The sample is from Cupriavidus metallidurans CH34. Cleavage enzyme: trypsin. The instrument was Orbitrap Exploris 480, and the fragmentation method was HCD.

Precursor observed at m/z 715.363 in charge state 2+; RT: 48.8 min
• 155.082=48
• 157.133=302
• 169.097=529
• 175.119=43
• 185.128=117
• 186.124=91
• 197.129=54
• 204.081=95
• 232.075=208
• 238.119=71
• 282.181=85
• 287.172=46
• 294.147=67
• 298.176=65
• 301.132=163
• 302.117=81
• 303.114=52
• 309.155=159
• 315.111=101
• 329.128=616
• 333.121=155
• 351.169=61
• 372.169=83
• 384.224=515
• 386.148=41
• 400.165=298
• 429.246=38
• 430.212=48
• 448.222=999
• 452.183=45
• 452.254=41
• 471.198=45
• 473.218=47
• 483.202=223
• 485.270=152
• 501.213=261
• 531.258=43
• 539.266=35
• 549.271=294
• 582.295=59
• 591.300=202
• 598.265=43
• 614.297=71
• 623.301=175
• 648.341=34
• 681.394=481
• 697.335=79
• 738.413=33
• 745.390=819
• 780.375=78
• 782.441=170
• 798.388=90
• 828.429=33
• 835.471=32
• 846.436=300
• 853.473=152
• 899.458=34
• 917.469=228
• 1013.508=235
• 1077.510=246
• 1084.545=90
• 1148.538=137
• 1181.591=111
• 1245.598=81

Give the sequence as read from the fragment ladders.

The neutral mass calculated from the precursor m/z 715.363 and charge 2+ is 1428.711 Da.

With water plus a proton (19.018) as the starting point, the y ladder from the C-terminus reads:
y2 294.147: +275.129 = possibly F + Q, or K + M(+15.99)
y3 351.169: +57.022 = G
y4 448.222: +97.053 = P
y5 549.271: +101.049 = T
y6 648.341: +99.070 = V
y7 745.390: +97.049 = P
y8 846.436: +101.046 = T
y9 917.469: +71.033 = A
y10 1077.510: +160.041 = C(+57.02)
y11 1148.538: +71.028 = A
y12 1245.598: +97.060 = P
What is left from the last y ion to MH+: 184.12 = possibly A + L/I

b ladder (N-terminus first), start = proton (1.007):
b2 185.128: +184.121 = possibly A + L/I
b3 282.181: +97.053 = P

The steps fix [gap 184.121]PAC[Carbamidomethyl]ATPVTPG[gap 275.129], where a mass stands for residues that they leave open.

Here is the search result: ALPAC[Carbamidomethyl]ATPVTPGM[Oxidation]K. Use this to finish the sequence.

- AL: calculated 184.121, observed 184.121
- M[Oxidation]K: calculated 275.130, observed 275.129
The whole peptide comes to 1428.711 Da, against 1428.711 measured.

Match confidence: 99%
Peaks accounted for: 294.147 [y2], 351.169 [y3], 448.222 [y4], 549.271 [y5], 648.341 [y6], 745.390 [y7], 846.436 [y8], 917.469 [y9], 1077.510 [y10], 1148.538 [y11], 1245.598 [y12], 623.301 [y12 2+], 185.128 [b2], 282.181 [b3], 287.172 [y3-CH4SO], 384.224 [y4-CH4SO], 430.212 [y4-H2O], 485.270 [y5-CH4SO], 531.258 [y5-H2O], 681.394 [y7-CH4SO], 782.441 [y8-CH4SO], 828.429 [y8-H2O], 853.473 [y9-CH4SO], 899.458 [y9-H2O], 1013.508 [y10-CH4SO], 1084.545 [y11-CH4SO], 1181.591 [y12-CH4SO], 591.300 [y12-CH4SO 2+], 614.297 [y12-H2O 2+], 157.133 [a2], 298.176 [internal TPV], 302.117 [internal PGM[Oxidation]], 303.114 [internal AC[Carbamidomethyl]A], 315.111 [internal C[Carbamidomethyl]AT-H2O], 329.128 [internal PAC[Carbamidomethyl]], 333.121 [internal C[Carbamidomethyl]AT], 400.165 [internal PAC[Carbamidomethyl]A], 501.213 [internal PAC[Carbamidomethyl]AT], 598.265 [internal PAC[Carbamidomethyl]ATP]